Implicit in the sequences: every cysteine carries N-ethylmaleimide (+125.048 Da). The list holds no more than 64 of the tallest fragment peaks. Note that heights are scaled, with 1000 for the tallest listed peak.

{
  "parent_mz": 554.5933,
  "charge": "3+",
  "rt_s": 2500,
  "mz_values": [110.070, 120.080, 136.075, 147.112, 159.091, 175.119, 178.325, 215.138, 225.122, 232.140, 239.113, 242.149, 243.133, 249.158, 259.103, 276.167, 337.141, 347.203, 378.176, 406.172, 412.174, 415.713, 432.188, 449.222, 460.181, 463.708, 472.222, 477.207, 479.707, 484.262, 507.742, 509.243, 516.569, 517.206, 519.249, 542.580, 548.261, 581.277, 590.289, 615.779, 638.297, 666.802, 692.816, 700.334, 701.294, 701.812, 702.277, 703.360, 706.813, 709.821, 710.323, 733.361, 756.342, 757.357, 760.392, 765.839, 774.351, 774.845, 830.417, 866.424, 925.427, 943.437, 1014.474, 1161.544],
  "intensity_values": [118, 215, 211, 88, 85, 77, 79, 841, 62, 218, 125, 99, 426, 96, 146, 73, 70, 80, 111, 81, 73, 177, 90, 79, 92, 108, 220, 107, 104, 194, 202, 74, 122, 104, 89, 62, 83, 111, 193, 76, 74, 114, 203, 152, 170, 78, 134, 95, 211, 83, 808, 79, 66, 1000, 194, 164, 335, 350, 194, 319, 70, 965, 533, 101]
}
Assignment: LESGNFAWGSEHATR
Assignment confidence: 99%
Monoisotopic mass: 1660.7594 Da | Explained intensity: 62% | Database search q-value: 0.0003 | Order not shown by the fragments: S10-E11
Marked peaks:
110.070 immonium H
120.080 immonium F
159.091 immonium W
175.119 y1
215.138 a2
225.122 b2-18
243.133 b2
259.103 internal-SGN
276.167 y2
347.203 y3
406.172 internal-SGNF
460.181 internal-WGSE
463.708 y8-17^2
472.222 y8^2
484.262 y4
507.742 y9^2
581.277 y10^2
638.297 y11^2
666.802 y12^2
700.334 y6
701.812 y13-17^2
710.323 y13^2
757.357 y7
765.839 y14-18^2
774.845 y14^2
925.427 y8-18
943.437 y8
1014.474 y9
1161.544 y10

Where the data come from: Species in the dataset: Yarrowia lipolytica and Rhodotorula toruloides. Conditions of this sample: strain: IFO0880; material: cells; method: label-free data-dependent acquisition, Orbitrap Fusion Lumos. Protein cleavage by trypsin. MS/MS fragmentation: HCD.